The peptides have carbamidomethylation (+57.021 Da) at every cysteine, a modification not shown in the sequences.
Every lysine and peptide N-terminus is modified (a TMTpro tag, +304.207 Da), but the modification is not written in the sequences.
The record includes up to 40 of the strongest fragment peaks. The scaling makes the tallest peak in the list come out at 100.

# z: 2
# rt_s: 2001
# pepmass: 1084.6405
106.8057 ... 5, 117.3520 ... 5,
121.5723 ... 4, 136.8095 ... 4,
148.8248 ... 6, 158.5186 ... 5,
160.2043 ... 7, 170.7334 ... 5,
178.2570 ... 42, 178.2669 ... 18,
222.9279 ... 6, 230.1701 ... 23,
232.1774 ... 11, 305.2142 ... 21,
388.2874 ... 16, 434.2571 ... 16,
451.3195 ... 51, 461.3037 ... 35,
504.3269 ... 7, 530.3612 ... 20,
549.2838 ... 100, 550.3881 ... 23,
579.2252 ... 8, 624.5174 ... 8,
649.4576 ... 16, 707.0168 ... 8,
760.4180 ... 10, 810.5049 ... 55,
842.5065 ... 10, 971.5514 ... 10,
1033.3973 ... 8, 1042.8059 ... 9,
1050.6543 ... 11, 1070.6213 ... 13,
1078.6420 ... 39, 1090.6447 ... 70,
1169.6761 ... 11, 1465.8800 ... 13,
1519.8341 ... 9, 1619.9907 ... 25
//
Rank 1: EDPKPSQEVVK - very high, 99%
Modified residues: only the fixed ones | Molecular formula: C78[13C]21H165N17[15N]6O29 | Error: -0.3 ppm | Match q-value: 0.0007 | From protein: Histone-lysine N-methyltransferase Smyd1 (Smyd1, P97443) | Protein positions: 293-303
Fragment ions: y1 451.3195, y2 550.3881, y3 649.4576, y7 1090.6447, y9 1619.9907, y9²⁺ 810.5049, b1 434.2571, b2 549.2838, b4 1078.6420, b8 1519.8341, b8²⁺ 760.4180, internal PK 530.3612, internal PKPSQ 842.5065, internal PKPSQE 971.5514, tag ion 305.2142

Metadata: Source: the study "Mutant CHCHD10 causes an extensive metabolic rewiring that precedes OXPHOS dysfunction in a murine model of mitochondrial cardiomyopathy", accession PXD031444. The analysed material came from Mus musculus. Peptides were produced with trypsin as the protease. Fragment spectra were generated by HCD and measured on Orbitrap Fusion Lumos.